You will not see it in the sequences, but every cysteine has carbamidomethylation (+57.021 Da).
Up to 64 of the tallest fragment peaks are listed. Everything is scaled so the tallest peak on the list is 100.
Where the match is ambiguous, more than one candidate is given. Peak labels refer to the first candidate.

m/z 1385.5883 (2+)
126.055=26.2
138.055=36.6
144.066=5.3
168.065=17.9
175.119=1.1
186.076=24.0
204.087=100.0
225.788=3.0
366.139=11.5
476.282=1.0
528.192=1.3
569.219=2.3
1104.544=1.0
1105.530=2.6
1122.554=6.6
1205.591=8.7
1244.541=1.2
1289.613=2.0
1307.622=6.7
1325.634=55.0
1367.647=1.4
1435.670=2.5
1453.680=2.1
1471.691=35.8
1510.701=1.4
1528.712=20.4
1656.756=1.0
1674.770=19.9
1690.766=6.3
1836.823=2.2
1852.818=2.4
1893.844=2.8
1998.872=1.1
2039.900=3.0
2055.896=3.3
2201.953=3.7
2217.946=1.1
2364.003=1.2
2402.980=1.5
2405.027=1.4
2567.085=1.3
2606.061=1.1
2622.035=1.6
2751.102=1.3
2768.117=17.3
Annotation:
175.12	y1 +R
476.28	y4 +STI
138.06	ox HexNAc fragment
144.07	ox HexNAc fragment
168.07	ox HexNAc-2H2O
186.08	ox HexNAc-H2O
204.09	ox HexNAc
366.14	ox HexHexNAc
528.19	ox Hex2HexNAc
1122.55	Y0
1325.63	Y1
1471.69	Y1+Fuc
1528.71	Y2
1674.77	Y2+Fuc
1690.77	Y3
1852.82	Y4
Peptide: EQQFN[Glycan:HexNAc5Hex3Fuc1]STIR
Match probability: 0.90
Mods: an N-glycan of composition HexNAc5Hex3Fuc1 on N5
Calculated mass: 2769.1598 Da
Precursor mass error: +0.8 ppm
Cleavages seen: 2 of 8
Order not fixed by the main ion series: E1-N5, S6-I8

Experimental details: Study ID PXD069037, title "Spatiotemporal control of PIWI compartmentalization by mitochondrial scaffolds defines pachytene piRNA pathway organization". Organism of origin: Mus musculus. Conditions of this sample: material: testis; genotype: wild type; time: adult; extract: immunoprecipitate. enzyme=trypsin. MS used: Q Exactive. Multiply charged fragments may be listed at their singly charged m/z, since the data were charge-deconvoluted.